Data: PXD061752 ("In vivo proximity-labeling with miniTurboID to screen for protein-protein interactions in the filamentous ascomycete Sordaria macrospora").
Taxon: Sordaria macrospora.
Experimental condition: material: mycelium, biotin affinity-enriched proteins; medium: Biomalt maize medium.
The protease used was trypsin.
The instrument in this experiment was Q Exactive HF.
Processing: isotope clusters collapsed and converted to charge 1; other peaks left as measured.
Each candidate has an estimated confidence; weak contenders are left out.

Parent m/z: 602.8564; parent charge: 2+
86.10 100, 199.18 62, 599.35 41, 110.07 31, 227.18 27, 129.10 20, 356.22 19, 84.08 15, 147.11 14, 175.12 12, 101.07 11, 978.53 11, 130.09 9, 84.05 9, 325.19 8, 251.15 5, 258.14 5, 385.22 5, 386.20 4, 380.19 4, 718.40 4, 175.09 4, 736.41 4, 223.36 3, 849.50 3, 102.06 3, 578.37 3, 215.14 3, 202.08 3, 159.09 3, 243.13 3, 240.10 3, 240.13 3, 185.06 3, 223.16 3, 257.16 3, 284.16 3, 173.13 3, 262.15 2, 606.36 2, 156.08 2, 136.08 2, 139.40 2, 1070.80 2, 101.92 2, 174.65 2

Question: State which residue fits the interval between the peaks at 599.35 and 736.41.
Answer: Difference 137.06, in line with histidine (H) (residue mass 137.06).

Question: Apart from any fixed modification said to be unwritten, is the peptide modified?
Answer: Nope.

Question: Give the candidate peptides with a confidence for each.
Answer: IIELHPVQQK
Confidence: 99%
Also possible: none

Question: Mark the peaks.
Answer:
mz,ion
84.05,imm E-H2O
84.08,imm K-NH3
86.10,imm L/I
101.07,imm Q
102.06,imm E
110.07,imm H
129.10,y(1)-H2O
130.09,y(1)-NH3
147.11,y(1)
199.18,a(2)
215.14,int IE-CO
223.16,int LH-CO
227.18,b(2)
243.13,int IE
251.15,int LH
257.16,y(2)-H2O
258.14,y(2)-NH3
325.19,int PVQ
356.22,b(3)
380.19,int ELH
385.22,y(3)-H2O
386.20,y(3)-NH3
578.37,a(5)
599.35,y(5)
606.36,b(5)
736.41,y(6)
849.50,y(7)
978.53,y(8)

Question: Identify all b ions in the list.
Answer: b2, b3 and b5.

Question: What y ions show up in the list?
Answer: y1, y5, y6, y7 and y8.

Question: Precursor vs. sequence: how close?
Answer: The calculated m/z comes out at 602.8561, for an error of +0.6 ppm.